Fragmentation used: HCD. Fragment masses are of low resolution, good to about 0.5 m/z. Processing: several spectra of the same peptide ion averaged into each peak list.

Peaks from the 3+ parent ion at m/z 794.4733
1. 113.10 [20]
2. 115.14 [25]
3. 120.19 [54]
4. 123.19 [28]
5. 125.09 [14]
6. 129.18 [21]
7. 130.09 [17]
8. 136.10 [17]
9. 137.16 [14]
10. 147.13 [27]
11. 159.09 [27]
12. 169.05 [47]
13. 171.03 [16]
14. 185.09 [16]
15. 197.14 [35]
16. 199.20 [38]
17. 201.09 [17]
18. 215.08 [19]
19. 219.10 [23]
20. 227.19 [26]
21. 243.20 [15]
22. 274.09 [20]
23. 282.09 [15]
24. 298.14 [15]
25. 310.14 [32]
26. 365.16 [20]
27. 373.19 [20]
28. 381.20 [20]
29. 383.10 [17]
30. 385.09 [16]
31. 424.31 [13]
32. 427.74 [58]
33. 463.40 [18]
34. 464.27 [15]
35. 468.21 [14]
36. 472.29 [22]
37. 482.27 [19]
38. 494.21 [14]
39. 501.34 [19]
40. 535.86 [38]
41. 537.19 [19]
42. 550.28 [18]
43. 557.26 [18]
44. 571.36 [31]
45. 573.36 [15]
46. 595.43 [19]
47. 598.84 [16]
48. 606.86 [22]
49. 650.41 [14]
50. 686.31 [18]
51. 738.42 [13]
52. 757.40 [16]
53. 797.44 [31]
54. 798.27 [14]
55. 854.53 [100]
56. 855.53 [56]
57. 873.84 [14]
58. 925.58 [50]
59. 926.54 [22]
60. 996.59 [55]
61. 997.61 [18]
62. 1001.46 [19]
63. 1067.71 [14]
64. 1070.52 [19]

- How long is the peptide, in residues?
  Residue count: 24.

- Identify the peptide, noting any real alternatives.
  1. LLPVLASSLEFGSAAAPALTVLLK, 99%

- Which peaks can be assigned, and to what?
  imm F at 120.19; y1 at 147.13; a2 at 199.20; b2 at 227.19; y3 at 373.19; y8^2+ at 427.74; y9^2+ at 463.40; y4 at 472.29; y5 at 573.36; y13^2+ at 606.86; y6 at 686.31; y7 at 757.40; y8 at 854.53; y8 13C at 855.53; y9 at 925.58; y9 13C at 926.54; y10 at 996.59; y10 13C at 997.61; y11 at 1067.71

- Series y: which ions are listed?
  y1, y3, y4, y5, y6, y7, y8, y9, y10, y11 and y13.

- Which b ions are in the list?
  b2.